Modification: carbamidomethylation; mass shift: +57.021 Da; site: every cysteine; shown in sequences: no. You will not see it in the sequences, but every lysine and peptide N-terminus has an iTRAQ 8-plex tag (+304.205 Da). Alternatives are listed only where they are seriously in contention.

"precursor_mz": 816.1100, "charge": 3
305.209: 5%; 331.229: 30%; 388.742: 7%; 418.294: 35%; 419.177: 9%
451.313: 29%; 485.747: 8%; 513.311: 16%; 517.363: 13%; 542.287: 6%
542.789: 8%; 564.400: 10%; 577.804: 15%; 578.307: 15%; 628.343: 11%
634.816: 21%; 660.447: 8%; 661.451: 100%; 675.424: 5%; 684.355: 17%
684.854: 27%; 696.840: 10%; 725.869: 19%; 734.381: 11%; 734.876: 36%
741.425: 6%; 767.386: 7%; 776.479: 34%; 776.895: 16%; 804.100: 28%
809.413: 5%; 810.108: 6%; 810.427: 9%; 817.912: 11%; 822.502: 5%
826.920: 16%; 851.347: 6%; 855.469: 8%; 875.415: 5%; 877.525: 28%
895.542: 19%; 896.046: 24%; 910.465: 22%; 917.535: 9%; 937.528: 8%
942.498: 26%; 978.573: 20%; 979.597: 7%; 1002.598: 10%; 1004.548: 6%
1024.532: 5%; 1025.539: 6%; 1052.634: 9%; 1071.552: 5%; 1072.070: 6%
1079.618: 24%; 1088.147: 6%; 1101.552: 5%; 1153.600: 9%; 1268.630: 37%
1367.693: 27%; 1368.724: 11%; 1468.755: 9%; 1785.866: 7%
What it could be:
1. IVGTFDSQ(deam)DVTTTDPIK	75%
Neutral mass: 2445.308 Da
Peak annotations:
451.313  y1+
564.400  y2+
661.451  y3+
331.229  y3++
776.479  y4+
388.742  y4++
877.525  y5+
978.573  y6+
1079.618  y7+
418.294  b1+
517.363  b2+
675.424  b4+
822.502  b5+
937.528  b6+
1153.600  b8+
1268.630  b9+
1367.693  b10+
1468.755  b11+
1785.866  b14+
810.108  p-H2O+++
810.427  p-NH3+++
419.177  int. TTTD
305.209  tag ion

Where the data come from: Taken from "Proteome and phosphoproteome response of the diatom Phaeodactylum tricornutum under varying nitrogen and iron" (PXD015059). The material is from Phaeodactylum tricornutum. The sample: material: cells. The sample was digested using trypsin. Mass spectrometer: LTQ Orbitrap Velos.